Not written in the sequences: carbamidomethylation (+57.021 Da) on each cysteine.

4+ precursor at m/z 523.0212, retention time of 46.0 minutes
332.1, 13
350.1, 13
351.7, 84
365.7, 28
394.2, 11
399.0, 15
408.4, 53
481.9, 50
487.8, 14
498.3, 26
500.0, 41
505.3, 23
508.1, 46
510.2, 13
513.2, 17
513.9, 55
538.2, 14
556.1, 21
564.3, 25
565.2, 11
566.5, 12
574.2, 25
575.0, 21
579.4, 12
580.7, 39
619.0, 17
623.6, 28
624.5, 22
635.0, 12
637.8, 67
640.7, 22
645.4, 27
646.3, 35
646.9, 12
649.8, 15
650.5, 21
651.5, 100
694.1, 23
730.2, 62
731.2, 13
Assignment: HPDSHQLFIGNLPHEVDK(+6)
Probability correct: 99%
Modified residues: a heavy SILAC label on K18 | Calculated monoisotopic mass: 2088.0484 Da | Intensity explained: 51% | Cleavages seen: 8 of 17 | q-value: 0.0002 | Protein: Ras GTPase-activating protein-binding protein 1 (G3bp1, P97855) | Residues: 334-351 | Protein's organism: Mus musculus | Neutral mass: 2088.056 Da
Assignments:
332.1 → b3-H2O+
350.1 → b3+
351.7 → b6++
408.4 → b7++
481.9 → b8++
508.1 → y9++
564.3 → y10++
574.2 → b5+
580.7 → y15+++
637.8 → y11++
651.5 → y17+++
730.2 → y6+
731.2 → y6+ isotope

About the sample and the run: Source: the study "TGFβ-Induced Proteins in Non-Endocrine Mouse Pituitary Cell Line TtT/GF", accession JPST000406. The biological material was derived from Mus musculus. Sample details: strain: TtT/GF; material: cultured cells; silac mix: vehicle (light) and SB431542 TGFβ receptor I inhibitor (heavy); fraction: fraction 10. The proteins underwent trypsin digestion. The experiment used LTQ Orbitrap as its mass spectrometer. Fragments were measured at unit resolution, so match them within 0.5 m/z.